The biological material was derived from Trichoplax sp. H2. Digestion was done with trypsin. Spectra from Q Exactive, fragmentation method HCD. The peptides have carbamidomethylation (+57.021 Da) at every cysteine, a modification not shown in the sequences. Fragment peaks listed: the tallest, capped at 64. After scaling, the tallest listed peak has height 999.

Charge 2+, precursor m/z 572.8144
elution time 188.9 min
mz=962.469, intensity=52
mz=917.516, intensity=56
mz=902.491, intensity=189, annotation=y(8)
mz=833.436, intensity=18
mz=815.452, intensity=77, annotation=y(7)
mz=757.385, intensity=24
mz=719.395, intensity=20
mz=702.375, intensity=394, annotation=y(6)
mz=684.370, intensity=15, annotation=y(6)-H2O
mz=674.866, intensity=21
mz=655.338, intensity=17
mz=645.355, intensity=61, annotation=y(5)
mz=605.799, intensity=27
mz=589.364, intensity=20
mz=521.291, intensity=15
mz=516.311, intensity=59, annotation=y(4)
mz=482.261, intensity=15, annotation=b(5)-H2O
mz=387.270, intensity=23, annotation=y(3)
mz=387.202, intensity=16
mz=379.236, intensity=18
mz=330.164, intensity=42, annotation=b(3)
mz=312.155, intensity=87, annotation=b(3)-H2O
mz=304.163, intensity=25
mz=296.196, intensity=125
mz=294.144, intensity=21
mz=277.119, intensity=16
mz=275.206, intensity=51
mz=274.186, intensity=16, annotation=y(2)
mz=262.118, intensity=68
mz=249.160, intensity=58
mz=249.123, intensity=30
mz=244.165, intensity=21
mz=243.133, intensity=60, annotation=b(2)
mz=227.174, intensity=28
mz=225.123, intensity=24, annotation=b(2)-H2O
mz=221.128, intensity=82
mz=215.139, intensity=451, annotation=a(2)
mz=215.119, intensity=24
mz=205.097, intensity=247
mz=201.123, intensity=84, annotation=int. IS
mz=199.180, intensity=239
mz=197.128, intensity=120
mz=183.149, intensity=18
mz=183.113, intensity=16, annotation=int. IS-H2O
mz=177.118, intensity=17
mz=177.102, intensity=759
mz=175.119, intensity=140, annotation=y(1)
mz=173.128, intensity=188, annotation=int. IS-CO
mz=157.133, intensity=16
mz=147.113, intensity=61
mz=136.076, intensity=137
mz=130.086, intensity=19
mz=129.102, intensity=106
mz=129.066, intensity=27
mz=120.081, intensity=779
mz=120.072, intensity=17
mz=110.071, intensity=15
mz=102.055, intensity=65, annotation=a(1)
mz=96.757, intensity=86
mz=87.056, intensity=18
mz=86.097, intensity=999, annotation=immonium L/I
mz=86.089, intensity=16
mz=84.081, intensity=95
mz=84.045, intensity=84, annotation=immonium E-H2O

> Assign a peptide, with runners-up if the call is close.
{"EISLGEELVR": 0.99}